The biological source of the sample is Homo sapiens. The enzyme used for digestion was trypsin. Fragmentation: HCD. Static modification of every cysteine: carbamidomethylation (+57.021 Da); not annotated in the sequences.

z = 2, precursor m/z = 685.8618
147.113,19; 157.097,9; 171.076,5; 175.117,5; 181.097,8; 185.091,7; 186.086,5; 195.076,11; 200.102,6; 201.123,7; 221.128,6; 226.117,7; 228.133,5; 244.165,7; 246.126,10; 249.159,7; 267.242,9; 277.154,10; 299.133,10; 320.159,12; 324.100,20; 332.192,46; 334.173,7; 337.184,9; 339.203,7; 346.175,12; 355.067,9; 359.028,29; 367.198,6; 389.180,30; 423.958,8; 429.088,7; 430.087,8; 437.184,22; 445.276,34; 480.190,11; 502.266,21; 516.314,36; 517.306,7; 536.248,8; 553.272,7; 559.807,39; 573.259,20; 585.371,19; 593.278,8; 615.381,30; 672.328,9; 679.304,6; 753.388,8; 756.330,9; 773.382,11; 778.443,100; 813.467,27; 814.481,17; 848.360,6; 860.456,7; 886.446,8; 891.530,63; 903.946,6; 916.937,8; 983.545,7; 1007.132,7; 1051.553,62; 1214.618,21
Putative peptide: [Carbamyl]-LYCIYVAIGQK - almost certain, 99%
Modified residues: carbamylation on the N-terminus | Molecular formula: C63H99N15O17S | Calculated mass: 1369.7064 Da | Source protein: ATP synthase F(1) complex subunit alpha, mitochondrial (ATP5F1A, P25705) | Location: 242-252 | Measured neutral mass: 1369.709 Da
Ions assigned: 147.113 y1+, 157.097 b1+, 186.086 internal GQ, 249.159 internal IY-CO, 277.154 internal IY, 320.159 b2+, 324.100 internal YC, 332.192 y3+, 334.173 internal YVA, 437.184 internal YCI, 445.276 y4+, 480.190 b3+, 516.314 y5+, 593.278 b4+, 615.381 y6+, 756.330 b5+, 778.443 y7+, 891.530 y8+, 1051.553 y9+, 1214.618 y10+